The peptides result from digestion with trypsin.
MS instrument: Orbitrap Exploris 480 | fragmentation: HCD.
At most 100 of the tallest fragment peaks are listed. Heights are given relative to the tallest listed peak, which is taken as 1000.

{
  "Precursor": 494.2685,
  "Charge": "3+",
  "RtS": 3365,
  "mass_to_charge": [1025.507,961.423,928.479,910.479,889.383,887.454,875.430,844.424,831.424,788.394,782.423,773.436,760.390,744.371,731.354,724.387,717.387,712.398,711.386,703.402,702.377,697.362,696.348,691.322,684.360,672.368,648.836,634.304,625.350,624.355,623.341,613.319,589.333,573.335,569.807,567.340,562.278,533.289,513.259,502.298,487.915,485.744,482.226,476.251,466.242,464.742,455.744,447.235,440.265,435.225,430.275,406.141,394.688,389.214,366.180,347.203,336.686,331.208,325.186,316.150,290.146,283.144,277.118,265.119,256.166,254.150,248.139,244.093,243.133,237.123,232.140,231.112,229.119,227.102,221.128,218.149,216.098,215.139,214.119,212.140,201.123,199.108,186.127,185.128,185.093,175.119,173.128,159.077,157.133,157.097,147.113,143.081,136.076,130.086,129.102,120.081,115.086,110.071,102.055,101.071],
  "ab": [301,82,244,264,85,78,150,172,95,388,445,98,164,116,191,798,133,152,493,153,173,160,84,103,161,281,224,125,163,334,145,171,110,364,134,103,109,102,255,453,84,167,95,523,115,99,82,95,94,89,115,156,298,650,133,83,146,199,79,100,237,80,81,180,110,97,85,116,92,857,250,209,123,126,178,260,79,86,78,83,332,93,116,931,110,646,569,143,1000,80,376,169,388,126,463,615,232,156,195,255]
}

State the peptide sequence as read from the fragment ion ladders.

At charge 3+, a precursor m/z of 494.2685 gives a neutral mass of 1479.784 Da.

Start at 19.018 (water plus a proton) and follow the y series from the C-terminus:
y1 175.119: +156.101 = R
y2 232.140: +57.021 = G
y3 331.208: +99.068 = V
y4 430.275: +99.067 = V
y5 567.340: +137.065 = H
y6 624.355: +57.015 = G
y7 711.386: +87.031 = S
y8 782.423: +71.037 = A
y9 910.479: +128.056 = Q
y10 1025.507: +115.028 = D
From: last y ion; to: whole peptide (MH+); difference: 455.28 = residues not identified by this step

b series from the N-terminal end, starting value H+ (1.007):
b2 185.128: +184.121 = a gap that may be A + L/I (this step gives no order)
b3 256.166: +71.038 = A

The complement of y 1025.507 lies 200.13 from b 256.166: a gap that may be L/I + S, or T + V (this step gives no order)

The steps fix [184.121 Da]A[200.13 Da]DQASGHVVGR, where a mass stands for residues that they leave open.

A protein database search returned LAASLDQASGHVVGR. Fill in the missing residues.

LA weighs 184.121, for the gap of 184.121.
SL weighs 200.116, for the gap of 200.13.
Total: 1479.779 Da calculated, 1479.784 Da from the precursor.

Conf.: almost certain, 99%
Peak annotations:
ion	m/z
a(2)	157.133
b(2)	185.128
y(1)	175.119
y(7)	711.386
y(8)	782.423
y(6)	624.355
y(10)	1025.507
y(9)	910.479
y(10)(2+)	513.259
Imm-Q	101.071
y(2)	232.140
y(13)(2+)	648.836
y(3)	331.208
y(12)(2+)	613.319
y(14)(2+)	684.360
Imm-H	110.071
y(11)(2+)	569.807
y(4)	430.275
b(3)	256.166
y(5)	567.340
internal SLD	316.150
y(9)-NH3(2+)	447.235
y(9)(2+)	455.744
b(4)-H2O	325.186
internal ASG	216.098
Likely also present: QFM[Oxidation]KPEEALVDR [z=3] - y(2) 290.146, y(3) 389.214, y(4) 502.298, y(5) 573.335, y(6) 702.377, y(7) 831.424